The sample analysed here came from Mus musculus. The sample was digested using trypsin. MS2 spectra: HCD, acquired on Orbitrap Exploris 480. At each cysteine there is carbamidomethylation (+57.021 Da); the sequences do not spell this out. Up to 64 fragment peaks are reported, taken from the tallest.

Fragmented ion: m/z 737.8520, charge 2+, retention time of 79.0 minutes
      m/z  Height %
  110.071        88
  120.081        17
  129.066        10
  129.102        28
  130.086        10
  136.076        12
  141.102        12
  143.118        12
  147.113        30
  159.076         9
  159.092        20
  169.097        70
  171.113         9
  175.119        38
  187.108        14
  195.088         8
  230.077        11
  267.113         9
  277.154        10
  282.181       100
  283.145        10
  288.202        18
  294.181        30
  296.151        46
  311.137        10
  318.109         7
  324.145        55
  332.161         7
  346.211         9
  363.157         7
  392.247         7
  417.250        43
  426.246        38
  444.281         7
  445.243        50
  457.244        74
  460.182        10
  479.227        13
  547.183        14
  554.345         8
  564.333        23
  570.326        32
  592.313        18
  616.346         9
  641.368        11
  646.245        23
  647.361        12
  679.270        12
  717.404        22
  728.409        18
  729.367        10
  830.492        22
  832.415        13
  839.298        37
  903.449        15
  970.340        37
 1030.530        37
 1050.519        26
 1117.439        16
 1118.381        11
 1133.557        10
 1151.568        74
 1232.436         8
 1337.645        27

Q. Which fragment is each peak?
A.
175.119,y1
616.346,y5
832.415,y7
903.449,y8
1050.519,y9
1151.568,y10
1337.645,y11
324.145,b2
1133.557,y10-H2O
296.151,a2
110.071,Imm-H
120.081,Imm-F
159.092,Imm-W

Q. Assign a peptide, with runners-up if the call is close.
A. HWTFASEEQLAR, fairly high, 90%
Probably mixed in: GANDFMCDEMER, 2+, precursor 737.77. Ions: b2 129.066, y5 679.270, y6 839.298, y7 970.340, y9 1232.436